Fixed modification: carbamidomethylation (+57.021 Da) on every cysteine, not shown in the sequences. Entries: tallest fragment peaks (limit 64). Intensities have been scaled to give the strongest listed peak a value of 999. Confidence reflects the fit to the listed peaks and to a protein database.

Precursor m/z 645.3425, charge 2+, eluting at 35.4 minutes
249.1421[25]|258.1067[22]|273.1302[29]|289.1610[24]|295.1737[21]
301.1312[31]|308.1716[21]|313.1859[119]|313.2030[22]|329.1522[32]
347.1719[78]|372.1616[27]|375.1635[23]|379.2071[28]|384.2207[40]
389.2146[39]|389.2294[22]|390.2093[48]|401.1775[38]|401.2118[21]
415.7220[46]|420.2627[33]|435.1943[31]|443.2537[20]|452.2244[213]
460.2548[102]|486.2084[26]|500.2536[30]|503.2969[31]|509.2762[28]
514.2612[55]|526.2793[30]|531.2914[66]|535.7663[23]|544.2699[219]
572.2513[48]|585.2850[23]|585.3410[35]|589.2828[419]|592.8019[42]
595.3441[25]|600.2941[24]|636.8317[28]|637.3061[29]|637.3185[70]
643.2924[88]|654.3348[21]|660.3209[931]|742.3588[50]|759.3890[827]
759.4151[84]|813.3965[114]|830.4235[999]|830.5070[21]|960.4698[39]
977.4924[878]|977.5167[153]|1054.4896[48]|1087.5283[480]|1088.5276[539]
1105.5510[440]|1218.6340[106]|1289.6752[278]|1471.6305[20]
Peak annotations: y2 +NR (289.16); y3 +Y (452.22); y4 +H (589.28); y5 +A (660.32); y6 +V (759.39); y7 +A (830.42); y8 +F (977.49); y9 +Q (1105.55); y10 +L (1218.63); b3 +ALQ (313.19); b4 +F (460.25); b5 +A (531.29); y3-NH3 (435.19); y4-NH3 (572.25); y5-NH3 (643.29); y6-NH3 (742.36); y7-NH3 (813.40); y8-NH3 (960.47); y9-NH3 (1088.53); b3-H2O (295.17); b5-NH3 (514.26); a5 (503.30); p-NH3^2+ (636.83); p (1289.68); internal HY (301.13); internal VAH (308.17); internal QFA (347.17); internal AVAH (379.21); internal LQF (389.21); internal AHYN (486.21)
Rank 1: ALQFAVAHYNR
Match confidence: confident, 99%
PTMs: none | Calculated mass: 1288.6677 Da | Matched intensity: 78% | Residues the ladder does not order: N10-R11

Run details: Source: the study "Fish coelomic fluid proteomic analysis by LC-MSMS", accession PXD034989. Digestion of the proteins employed trypsin. Acquired on timsTOF Pro.